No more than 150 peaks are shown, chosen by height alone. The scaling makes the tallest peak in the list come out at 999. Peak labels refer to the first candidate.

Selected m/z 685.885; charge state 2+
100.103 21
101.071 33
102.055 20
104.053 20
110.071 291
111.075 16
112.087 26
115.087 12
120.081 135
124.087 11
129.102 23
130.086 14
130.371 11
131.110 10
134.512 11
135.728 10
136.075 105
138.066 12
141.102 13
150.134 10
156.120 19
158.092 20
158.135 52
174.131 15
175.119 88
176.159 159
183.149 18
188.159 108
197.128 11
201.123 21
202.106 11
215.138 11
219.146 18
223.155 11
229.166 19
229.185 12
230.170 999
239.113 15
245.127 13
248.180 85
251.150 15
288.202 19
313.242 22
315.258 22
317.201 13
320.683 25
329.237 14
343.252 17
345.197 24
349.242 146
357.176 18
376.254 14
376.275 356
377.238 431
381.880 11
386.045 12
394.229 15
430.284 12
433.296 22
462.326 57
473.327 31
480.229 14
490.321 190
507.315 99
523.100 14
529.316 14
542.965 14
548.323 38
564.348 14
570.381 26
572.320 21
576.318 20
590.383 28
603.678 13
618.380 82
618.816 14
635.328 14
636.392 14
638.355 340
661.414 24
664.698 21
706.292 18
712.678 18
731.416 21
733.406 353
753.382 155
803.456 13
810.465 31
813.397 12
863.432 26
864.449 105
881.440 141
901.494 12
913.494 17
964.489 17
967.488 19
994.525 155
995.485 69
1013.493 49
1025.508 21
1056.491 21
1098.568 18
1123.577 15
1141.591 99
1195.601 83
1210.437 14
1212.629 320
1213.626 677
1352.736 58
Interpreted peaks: intact tag at 230.170; b1 at 377.238; y1 at 376.275; b4 at 733.406; y3 at 638.355; b2 at 490.321; y6 at 994.525; y4 at 753.382; a1 at 349.242; y5 at 881.440; imm. F at 120.081; b5 at 864.449; y2 at 507.315; b3 at 618.380; b6 at 995.485; a2 at 462.326; imm. Q at 101.071; a3 at 590.383; y5-H2O at 863.432; imm. M at 104.053; a6 at 967.488; int IQD at 357.176
Proposed peptides:
1. (tmt)-FIQDMMK(tmt) | confident, 99%
Calculated monoisotopic mass: 1369.7504 Da
Protein match: Branchpoint-bridging protein (NEMVEDRAFT_v1g162319, A7RSV9)
Position in protein: 156-162
Taxon: Nematostella vectensis
Observed mass: 1369.755 Da
Order taken from the database: none

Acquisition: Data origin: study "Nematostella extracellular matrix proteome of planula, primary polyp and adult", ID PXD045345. Origin (species): Nematostella vectensis. Recorded for this sample: material: decellularized mesoglea (extracellular matrix). Protease for the digest: trypsin. Instrument: Q Exactive.